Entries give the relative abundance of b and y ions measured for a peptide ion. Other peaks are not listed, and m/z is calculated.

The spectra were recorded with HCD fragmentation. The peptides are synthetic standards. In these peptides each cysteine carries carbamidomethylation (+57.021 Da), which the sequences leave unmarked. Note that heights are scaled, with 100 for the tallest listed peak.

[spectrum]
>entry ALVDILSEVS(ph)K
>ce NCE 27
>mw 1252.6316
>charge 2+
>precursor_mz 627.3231
147.113; 14 "y1"
185.128; 92 "b2"
284.197; 26 "b3"
314.111; 6 "y2"
399.224; 42 "b4"
413.180; 7 "y3"
512.308; 30 "b5"
535.262; 12 "y9 2+"
625.392; 5 "b6"
629.254; 57 "y5"
742.338; 69 "y6"
855.422; 30 "y7"
970.449; 100 "y8"
1069.518; 87 "y9"

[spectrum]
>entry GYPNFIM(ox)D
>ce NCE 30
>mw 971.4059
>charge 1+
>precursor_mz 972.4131
221.092; 2 "b2"
281.080; 52 "y2"
318.145; 4 "b3"
394.164; 30 "y3"
432.188; 6 "b4"
541.233; 14 "y4"
579.256; 29 "b5"
655.276; 4 "y5"
692.340; 16 "b6"
752.328; 100 "y6"

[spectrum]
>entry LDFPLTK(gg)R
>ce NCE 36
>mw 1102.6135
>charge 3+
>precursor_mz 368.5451
175.119; 49 "y1"
229.118; 29 "b2"
364.724; 12 "y5 2+"
376.187; 6 "b3"
417.257; 23 "y2"
473.239; 4 "b4"
518.305; 100 "y3"
631.389; 90 "y4"
728.441; 49 "y5"

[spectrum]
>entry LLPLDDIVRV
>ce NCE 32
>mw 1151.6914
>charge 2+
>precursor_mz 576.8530
227.175; 10 "b2"
274.187; 3 "y2"
324.228; 1 "b3"
373.256; 5 "y3"
463.769; 100 "y8 2+"
486.340; 8 "y4"
520.311; 3 "y9 2+"
601.367; 14 "y5"
716.394; 59 "y6"
829.478; 35 "y7"
926.531; 71 "y8"

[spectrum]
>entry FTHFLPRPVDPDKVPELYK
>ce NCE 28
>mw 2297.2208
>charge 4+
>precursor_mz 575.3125
147.113; 11 "y1"
249.123; 7 "b2"
325.181; 25 "y5 2+"
374.716; 7 "y6 2+"
386.182; 11 "b3"
423.260; 7 "y3"
438.763; 7 "y7 2+"
533.251; 7 "b4"
544.803; 100 "y9 2+"
550.631; 21 "b14 3+"
552.303; 7 "y4"
605.822; 75 "b10 2+"
638.356; 11 "y16 3+"
646.335; 11 "b5"
649.356; 86 "y5"
651.851; 4 "y11 2+"
663.691; 4 "b17 3+"
684.042; 36 "y17 3+"
711.862; 21 "b12 2+"
717.725; 7 "y18 3+"
718.046; 7 "b18 3+"
748.424; 11 "y6"
775.909; 25 "b13 2+"
825.444; 21 "b14 2+"
826.954; 7 "y14 2+"
1210.637; 4 "b10"